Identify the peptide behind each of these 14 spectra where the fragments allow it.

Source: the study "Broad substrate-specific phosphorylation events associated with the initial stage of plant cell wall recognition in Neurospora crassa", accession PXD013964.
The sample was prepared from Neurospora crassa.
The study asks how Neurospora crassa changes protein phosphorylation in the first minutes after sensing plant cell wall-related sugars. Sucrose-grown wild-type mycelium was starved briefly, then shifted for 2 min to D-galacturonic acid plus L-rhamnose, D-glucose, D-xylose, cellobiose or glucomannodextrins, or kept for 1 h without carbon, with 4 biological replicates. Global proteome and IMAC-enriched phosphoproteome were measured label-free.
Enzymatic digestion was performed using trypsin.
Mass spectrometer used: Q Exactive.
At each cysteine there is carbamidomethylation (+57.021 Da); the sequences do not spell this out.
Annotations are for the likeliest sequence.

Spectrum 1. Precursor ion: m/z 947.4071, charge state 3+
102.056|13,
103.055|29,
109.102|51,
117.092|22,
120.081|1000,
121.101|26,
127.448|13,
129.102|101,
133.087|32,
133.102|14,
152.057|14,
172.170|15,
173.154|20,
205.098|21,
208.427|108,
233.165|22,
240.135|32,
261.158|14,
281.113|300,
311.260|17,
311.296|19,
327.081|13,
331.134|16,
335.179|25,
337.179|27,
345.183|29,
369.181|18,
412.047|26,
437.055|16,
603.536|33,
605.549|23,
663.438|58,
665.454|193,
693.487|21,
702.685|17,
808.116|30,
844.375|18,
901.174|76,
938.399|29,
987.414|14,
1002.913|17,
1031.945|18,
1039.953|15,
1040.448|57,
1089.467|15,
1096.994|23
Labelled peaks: no assignments
Hits: no reliable match

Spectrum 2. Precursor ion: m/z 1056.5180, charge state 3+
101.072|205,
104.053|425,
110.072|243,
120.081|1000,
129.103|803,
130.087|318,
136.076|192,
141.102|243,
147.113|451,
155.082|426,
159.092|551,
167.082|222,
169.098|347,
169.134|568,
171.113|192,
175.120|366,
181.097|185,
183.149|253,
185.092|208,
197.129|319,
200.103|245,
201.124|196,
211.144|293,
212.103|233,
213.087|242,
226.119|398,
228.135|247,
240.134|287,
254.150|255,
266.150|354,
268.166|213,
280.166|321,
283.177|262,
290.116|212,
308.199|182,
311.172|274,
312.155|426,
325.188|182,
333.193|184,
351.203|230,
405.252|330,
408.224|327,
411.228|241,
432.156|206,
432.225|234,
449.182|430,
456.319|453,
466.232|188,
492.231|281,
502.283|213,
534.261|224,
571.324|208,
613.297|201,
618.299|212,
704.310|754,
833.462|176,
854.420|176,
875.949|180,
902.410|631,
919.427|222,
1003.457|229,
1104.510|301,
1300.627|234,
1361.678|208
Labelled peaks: no assignments
Hits: none found

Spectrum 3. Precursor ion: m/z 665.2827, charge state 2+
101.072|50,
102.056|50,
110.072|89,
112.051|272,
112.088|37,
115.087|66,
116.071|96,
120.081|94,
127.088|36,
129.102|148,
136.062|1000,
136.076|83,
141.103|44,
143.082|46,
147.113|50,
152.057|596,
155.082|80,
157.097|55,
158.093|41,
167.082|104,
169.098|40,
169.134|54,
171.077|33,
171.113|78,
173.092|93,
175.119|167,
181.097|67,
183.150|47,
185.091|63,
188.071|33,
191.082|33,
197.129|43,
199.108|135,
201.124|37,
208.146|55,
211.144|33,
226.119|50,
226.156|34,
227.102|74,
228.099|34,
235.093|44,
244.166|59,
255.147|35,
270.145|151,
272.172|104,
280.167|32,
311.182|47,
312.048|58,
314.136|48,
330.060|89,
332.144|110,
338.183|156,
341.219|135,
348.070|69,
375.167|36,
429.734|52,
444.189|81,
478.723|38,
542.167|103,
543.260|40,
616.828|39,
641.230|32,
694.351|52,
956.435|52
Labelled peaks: no assignments
Hits: no peptide assigned

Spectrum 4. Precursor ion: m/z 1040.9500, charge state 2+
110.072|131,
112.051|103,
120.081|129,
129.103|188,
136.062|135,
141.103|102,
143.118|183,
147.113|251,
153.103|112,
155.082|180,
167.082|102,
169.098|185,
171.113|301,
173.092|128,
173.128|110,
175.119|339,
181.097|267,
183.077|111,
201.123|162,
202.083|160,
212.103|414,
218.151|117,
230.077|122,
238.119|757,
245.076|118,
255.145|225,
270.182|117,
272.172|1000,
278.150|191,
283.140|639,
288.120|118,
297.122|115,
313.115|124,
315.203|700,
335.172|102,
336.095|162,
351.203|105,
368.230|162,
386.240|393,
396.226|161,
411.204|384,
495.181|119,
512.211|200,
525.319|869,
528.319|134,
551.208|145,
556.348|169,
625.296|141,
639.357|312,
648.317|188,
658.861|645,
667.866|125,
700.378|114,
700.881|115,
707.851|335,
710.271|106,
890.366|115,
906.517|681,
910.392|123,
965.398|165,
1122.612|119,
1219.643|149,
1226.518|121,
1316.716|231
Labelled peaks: no assignments
Hits: none found

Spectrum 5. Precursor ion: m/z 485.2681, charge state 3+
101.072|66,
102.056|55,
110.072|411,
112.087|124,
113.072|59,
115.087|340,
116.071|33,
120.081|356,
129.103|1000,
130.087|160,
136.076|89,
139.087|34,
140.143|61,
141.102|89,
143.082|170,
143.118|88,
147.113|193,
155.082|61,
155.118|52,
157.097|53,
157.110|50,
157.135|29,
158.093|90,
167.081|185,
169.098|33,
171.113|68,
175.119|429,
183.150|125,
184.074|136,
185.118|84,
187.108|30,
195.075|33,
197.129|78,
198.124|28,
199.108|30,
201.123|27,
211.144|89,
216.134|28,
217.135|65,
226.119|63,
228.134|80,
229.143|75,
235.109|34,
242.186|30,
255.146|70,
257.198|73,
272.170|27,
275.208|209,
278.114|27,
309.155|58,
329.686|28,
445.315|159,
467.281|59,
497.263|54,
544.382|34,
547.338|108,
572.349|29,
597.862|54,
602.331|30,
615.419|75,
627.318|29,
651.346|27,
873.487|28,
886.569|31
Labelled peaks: no assignments
Hits: no peptide assigned

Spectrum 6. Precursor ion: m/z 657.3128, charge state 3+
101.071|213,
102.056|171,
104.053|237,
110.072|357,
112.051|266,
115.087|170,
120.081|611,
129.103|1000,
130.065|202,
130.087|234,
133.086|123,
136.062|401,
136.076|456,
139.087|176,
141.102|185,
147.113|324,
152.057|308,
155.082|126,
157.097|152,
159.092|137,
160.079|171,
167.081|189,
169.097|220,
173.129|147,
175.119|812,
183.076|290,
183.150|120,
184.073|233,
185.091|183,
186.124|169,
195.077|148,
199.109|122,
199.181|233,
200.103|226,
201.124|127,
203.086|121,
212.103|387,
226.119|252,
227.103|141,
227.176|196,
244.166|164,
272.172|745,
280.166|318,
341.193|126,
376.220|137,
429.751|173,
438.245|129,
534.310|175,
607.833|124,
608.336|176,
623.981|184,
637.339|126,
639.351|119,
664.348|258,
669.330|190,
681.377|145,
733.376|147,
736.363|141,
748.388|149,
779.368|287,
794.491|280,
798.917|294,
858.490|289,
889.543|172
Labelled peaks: 147.113 [y1 +K], 733.376 [y7], 200.103 [b2 +AQ], 129.103 [y1-H2O], 130.087 [y1-NH3], 183.076 [b2-NH3], 798.917 [b15-H3PO4^2], 101.071 [imm. Q], 102.056 [imm. E], 159.092 [imm. W]
Hits:
1. AQS(+79.97)WIDTINKTEGGLEK: unlikely
2. AQSWIDT(+79.97)INKTEGGLEK: unlikely

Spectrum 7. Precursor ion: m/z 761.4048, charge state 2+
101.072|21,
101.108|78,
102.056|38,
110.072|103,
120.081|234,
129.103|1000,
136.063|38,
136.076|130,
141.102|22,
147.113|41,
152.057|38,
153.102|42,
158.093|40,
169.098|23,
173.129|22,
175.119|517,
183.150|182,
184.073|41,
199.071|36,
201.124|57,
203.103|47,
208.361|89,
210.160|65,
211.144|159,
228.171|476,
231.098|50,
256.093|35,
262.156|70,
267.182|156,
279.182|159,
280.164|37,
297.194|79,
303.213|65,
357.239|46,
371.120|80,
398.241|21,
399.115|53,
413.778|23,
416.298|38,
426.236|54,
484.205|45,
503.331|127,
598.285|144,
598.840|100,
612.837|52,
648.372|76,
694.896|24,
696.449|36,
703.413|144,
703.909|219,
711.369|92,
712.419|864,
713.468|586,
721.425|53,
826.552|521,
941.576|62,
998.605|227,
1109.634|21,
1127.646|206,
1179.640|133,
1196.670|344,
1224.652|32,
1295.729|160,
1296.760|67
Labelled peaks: no assignments
Hits: none found

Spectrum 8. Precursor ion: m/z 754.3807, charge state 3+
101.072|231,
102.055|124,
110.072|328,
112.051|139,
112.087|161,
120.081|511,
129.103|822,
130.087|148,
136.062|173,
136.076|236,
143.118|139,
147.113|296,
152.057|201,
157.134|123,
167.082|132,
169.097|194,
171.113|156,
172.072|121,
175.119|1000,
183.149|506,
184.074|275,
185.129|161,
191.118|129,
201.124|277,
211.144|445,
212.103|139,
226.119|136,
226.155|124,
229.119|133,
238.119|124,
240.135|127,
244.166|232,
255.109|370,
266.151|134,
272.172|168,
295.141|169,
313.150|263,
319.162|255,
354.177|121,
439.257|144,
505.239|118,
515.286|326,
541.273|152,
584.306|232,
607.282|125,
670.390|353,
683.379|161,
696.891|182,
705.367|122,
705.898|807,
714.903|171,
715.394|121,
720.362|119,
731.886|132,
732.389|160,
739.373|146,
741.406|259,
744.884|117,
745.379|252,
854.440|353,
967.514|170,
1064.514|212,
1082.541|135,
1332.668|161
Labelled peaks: no assignments
Hits: none found

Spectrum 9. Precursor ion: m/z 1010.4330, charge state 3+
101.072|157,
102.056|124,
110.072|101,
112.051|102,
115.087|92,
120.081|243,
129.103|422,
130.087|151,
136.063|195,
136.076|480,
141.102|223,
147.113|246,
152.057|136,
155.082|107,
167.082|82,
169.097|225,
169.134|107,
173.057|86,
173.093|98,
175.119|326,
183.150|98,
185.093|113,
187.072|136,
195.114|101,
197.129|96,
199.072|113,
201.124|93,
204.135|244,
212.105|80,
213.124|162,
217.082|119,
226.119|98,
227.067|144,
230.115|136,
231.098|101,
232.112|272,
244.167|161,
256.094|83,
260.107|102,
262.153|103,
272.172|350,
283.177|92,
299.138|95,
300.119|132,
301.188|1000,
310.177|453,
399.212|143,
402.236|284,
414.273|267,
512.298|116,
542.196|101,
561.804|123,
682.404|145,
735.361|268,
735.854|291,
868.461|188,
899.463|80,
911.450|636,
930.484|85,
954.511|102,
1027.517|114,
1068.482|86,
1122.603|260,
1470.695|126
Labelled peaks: no assignments
Hits: not identified

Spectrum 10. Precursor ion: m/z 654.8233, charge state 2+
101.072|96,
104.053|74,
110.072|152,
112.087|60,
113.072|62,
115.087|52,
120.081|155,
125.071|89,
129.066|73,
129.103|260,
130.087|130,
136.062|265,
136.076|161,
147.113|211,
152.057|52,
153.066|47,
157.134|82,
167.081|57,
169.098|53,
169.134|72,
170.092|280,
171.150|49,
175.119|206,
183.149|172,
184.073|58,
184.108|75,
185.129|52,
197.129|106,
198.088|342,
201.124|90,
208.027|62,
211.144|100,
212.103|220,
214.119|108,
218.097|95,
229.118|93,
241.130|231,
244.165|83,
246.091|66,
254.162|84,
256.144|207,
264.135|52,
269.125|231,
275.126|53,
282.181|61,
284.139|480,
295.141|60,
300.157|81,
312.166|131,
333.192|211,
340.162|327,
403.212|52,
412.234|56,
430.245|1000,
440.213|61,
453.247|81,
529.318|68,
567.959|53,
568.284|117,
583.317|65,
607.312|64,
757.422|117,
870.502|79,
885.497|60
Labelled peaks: no assignments
Hits: unknown

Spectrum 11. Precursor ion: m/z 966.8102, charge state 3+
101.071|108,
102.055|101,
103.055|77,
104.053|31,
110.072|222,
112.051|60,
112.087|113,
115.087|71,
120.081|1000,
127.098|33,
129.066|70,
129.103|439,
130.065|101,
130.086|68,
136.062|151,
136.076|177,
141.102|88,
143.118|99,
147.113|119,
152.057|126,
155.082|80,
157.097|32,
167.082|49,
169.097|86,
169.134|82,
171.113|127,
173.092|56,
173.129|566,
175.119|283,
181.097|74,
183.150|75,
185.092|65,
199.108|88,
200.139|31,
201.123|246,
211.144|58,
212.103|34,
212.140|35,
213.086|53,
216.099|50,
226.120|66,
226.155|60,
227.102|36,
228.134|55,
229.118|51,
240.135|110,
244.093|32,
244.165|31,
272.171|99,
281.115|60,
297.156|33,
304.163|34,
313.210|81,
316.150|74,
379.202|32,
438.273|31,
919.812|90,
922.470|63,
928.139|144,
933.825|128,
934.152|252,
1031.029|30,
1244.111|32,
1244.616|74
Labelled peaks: no assignments
Hits: no reliable match

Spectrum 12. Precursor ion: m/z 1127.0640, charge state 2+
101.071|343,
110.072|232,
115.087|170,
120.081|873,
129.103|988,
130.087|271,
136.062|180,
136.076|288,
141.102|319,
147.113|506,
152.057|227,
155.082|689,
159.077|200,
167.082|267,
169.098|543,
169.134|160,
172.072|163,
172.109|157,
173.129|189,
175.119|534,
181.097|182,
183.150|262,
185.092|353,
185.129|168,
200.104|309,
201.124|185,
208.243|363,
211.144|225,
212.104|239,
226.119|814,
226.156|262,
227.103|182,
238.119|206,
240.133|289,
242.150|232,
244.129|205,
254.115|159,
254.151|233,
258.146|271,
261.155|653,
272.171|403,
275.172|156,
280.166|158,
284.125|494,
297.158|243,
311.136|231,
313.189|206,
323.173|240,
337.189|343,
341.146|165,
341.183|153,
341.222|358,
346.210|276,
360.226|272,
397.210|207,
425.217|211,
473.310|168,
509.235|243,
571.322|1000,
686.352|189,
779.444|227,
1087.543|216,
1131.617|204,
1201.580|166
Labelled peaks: no assignments
Hits: no peptide assigned

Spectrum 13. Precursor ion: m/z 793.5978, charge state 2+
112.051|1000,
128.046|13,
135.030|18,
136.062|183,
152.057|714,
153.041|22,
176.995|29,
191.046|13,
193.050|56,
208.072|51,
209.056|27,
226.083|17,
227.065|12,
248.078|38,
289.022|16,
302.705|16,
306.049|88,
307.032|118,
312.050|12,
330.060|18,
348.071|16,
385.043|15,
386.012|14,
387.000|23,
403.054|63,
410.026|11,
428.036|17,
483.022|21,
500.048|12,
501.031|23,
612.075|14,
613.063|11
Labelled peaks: no assignments
Hits: no peptide assigned

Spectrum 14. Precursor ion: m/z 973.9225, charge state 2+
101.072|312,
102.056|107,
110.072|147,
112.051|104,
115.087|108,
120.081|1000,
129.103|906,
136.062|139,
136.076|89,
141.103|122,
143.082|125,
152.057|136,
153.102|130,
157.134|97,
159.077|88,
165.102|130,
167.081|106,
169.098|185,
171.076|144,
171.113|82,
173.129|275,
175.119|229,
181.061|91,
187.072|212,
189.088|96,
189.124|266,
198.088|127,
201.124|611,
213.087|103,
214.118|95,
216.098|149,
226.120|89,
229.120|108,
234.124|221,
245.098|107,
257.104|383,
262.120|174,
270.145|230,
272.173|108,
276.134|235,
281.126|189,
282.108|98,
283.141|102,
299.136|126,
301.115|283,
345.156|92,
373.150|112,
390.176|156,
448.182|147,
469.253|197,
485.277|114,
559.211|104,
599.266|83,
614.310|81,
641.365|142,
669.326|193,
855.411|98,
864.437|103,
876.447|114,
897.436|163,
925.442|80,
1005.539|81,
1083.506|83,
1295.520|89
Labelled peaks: no assignments
Hits: none found